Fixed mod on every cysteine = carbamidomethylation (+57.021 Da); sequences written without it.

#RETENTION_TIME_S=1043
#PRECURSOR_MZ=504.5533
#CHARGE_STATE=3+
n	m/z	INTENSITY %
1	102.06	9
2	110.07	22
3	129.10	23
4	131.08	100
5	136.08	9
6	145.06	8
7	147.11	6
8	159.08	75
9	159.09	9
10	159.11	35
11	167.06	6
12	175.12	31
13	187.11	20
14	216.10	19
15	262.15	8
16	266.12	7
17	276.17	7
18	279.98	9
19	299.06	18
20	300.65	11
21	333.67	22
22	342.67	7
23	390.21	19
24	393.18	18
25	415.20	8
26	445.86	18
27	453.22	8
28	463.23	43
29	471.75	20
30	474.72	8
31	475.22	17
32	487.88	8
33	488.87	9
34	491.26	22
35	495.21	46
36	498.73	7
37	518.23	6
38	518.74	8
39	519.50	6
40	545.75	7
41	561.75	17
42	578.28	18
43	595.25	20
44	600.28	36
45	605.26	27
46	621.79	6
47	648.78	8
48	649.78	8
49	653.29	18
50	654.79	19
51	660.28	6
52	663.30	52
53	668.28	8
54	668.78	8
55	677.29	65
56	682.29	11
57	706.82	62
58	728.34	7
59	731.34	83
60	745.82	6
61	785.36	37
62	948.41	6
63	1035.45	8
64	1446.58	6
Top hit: SAGSSSSYGQHGSGSR (very high, 99%)
PTMs: none | Monoisotopic mass: 1510.6397 Da | Matched intensity: 47% | Backbone bonds with an ion: 12 of 15 | Protein match: Hornerin (HRNR, Q86YZ3) | Position in protein: 510-525 | Measured neutral mass: 1510.638 Da | Residues whose order the peaks leave open: S1-A2, G12-G14
Ion assignments:
175.12 → y1
262.15 → y2
463.23 → y5
600.28 → y6
300.65 → y6²⁺
728.34 → y7
785.36 → y8
393.18 → y8²⁺
948.41 → y9
474.72 → y9²⁺
1035.45 → y10
518.23 → y10²⁺
561.75 → y11²⁺
605.26 → y12²⁺
648.78 → y13²⁺
677.29 → y14²⁺
159.08 → b2
216.10 → b3
668.28 → y14-H2O²⁺
668.78 → y14-NH3²⁺
660.28 → b15-H2O²⁺
131.08 → a2
145.06 → internal GS
266.12 → internal QH
110.07 → H immonium
136.08 → Y immonium
518.74 → y10²⁺ 13C

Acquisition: Material from Homo sapiens was analysed. The sample: material: colorectal tissue, microdissected cells (FFPE); clinical group: normal mucosa. The fragmentation method was HCD.